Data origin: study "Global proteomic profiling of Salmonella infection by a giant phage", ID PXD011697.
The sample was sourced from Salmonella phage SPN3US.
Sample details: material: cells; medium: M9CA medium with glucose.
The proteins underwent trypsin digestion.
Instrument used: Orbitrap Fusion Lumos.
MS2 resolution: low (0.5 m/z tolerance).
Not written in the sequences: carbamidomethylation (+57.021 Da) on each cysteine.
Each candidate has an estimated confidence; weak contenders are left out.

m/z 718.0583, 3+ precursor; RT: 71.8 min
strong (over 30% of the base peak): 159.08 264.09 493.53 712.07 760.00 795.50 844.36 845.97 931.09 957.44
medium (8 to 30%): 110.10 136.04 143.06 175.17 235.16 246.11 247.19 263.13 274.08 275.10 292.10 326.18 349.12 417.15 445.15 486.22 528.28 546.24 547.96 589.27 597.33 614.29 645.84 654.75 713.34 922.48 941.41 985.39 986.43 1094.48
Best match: QYGITAPIDVHLMVKPVDR [99%]
Mods: none | Chemical formula: C97H158N26O27S | Monoisotopic mass: 2151.1510 Da | Share of listed intensity explained: 70% | Bond coverage: 10 of 18 | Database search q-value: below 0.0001
Fragment annotation: 110.10 = Imm-H; 136.04 = Imm-Y; 175.17 = y1 or b3++; 264.09 = a2; 274.08 = b2-H2O; 292.10 = b2; 349.12 = b3; 445.15 = b4-NH3; 486.22 = y4; 546.24 = b5-NH3; 547.96 = y9++; 597.33 = y10++ or y5-NH3; 614.29 = y5; 645.84 = b12-H2O++ or y11-H2O++; 654.75 = y11++ or b12++; 712.07 = p-H2O+++; 713.34 = y6; 760.00 = y13++; 795.50 = y14++; 844.36 = y7 or b8; 845.97 = y15++; 931.09 = y17++; 941.41 = b9-H2O; 957.44 = y8; 1094.48 = y9